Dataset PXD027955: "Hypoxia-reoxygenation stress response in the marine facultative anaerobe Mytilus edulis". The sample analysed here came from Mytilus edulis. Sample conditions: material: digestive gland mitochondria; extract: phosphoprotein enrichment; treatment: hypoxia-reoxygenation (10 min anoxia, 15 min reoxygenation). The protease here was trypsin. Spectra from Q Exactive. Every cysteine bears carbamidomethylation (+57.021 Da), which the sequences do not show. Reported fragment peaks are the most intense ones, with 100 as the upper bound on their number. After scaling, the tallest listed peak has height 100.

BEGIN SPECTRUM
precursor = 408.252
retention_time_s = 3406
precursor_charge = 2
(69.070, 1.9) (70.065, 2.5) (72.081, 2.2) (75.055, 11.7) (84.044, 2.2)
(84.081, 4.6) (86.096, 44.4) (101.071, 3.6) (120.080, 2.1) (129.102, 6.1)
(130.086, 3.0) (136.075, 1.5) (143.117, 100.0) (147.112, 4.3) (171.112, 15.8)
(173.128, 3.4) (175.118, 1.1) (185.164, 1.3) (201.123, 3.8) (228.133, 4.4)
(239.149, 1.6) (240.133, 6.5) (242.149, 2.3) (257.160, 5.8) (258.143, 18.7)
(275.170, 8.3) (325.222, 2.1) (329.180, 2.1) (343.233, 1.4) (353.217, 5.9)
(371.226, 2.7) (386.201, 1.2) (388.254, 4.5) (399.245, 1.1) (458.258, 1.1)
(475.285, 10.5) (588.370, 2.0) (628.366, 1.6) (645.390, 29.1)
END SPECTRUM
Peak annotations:
  147.112 y(1)+ +K
  275.170 y(2)+ +Q
  388.254 y(3)+ +L
  475.285 y(4)+ +S
  588.370 y(5)+ +L
  645.390 y(6)+ +G
  171.112 b(2)+ +GI
  228.133 b(3)+ +G
  129.102 y(1)-H2O+
  130.086 y(1)-NH3+
  257.160 y(2)-H2O+
  258.143 y(2)-NH3+
  371.226 y(3)-NH3+
  458.258 y(4)-NH3+
  628.366 y(6)-NH3+
  143.117 a(2)+
  399.245 precursor-H2O++
  173.128 int LS-CO
  201.123 int LS
  242.149 int LQ
  329.180 int SLQ
  84.044 Imm-Q-NH3
  84.081 Imm-K-NH3
  86.096 Imm-L/I
  101.071 Imm-Q
Call: GIGLSLQK (prob. 0.80) / GLGLSLQK (prob. 0.15)